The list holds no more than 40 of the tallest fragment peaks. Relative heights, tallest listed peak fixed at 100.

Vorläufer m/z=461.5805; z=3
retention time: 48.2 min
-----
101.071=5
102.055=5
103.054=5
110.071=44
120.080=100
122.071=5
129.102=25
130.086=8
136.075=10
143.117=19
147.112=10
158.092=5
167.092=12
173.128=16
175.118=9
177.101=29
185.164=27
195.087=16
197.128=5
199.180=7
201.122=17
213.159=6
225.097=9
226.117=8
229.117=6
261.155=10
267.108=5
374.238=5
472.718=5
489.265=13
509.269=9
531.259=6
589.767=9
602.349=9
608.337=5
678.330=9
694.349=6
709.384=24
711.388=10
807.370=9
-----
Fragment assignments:
147.112 → y1 +K
261.155 → y2 +N
374.238 → y3 +L
489.265 → y4 +D
602.349 → y5 +L
129.102 → y1-H2O
130.086 → y1-NH3
143.117 → a2
102.055 → E immonium
110.071 → H immonium
Proposed sequence: GLGHTVSELDLNK
Assignment confidence: probable
PTMs: none
Elemental formula: C59H99N17O21
Theoretical neutral mass: 1381.7201 Da
Precursor error: -0.3 ppm
Explained intensity: 28%
Protein's organism: Brugia malayi
Precursor neutral mass: 1381.720 Da

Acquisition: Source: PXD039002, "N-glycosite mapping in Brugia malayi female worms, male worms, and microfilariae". Derived from Brugia malayi. Conditions of this sample: material: microfilariae; time: microfilariae; treatment: PNGase F deglycosylation in 18O water; extract: total tryptic peptides (no enrichment). The proteins underwent trypsin digestion. Acquired on Q Exactive with HCD.